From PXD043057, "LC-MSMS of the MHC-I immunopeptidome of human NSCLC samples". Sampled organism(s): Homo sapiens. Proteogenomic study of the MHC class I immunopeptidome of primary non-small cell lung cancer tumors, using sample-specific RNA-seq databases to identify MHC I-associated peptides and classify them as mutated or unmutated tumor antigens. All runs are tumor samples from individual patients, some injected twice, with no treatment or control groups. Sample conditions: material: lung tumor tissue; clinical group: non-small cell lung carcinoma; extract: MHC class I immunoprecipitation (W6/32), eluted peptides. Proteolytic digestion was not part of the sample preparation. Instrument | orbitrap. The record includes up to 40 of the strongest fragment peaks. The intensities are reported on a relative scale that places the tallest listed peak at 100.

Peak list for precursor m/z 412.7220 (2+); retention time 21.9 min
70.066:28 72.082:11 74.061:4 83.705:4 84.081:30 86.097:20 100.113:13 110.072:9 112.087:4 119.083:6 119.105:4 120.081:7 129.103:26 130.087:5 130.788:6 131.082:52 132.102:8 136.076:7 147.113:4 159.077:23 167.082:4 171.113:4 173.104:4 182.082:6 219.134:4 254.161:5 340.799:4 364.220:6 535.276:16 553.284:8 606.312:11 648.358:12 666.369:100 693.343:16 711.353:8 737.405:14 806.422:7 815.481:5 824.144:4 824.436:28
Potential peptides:
#1 SAPRHGSL	leaning, 80%
#2 SAPRHGSI	doubtful, 10%
I/L variants: identical fragment masses.
Neutral mass: 823.429 Da
Fragment assignments (top candidate):
mz,ion
70.066,P immonium
86.097,L/I immonium
110.072,H immonium
112.087,R-NH3 immonium
131.082,a2
132.102,y1
159.077,b2
219.134,y2
254.161,internal PR
535.276,internal PRHGS
606.312,b6
648.358,y6-H2O
666.369,y6
693.343,b7
737.405,y7
824.436,precursor